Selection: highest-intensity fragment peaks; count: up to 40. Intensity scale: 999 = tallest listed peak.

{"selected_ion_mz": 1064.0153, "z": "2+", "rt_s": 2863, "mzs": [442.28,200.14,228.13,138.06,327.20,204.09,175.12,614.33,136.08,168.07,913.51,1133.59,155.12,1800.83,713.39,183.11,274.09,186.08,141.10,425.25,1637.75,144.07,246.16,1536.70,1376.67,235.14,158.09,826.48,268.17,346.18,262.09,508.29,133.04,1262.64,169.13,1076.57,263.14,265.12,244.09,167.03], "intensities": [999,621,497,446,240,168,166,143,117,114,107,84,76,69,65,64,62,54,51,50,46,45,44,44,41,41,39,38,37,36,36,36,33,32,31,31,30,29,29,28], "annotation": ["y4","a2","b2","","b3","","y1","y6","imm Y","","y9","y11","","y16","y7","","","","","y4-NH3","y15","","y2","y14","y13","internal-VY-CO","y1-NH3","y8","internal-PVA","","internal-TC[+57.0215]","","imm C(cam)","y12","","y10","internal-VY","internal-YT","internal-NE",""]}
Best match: NIVYTC[+57.0215]NEGYSLVGDPVAR
Posterior probability: 99%
Other contenders: n/a
PTMs: carbamidomethylation on C6
Chemical formula: C92H143N25O31S
Calculated mass: 2126.0103 Da
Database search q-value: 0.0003
Observed mass: 2126.016 Da
Order not shown by the fragments: N1-I2, G14-D15, P16-V17

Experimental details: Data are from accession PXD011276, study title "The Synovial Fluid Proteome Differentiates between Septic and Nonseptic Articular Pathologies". Derived from Equus caballus. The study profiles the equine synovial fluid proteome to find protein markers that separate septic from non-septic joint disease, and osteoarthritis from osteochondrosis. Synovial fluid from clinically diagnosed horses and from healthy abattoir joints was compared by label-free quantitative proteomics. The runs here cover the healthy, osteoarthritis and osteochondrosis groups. Synovial fluid treated with hyaluronidase, low-abundance proteins enriched with ProteoMiner beads, on-bead trypsin digestion with RapiGest; nano-LC C18 2 h gradient, Q Exactive HF positive DDA top12 HCD; Progenesis QI label-free quantification. Sample conditions: material: synovial fluid; health: healthy; collection: post mortem, abattoir; extract: ProteoMiner low-abundance protein enrichment, on-bead tryptic digest. Digestion enzyme: trypsin.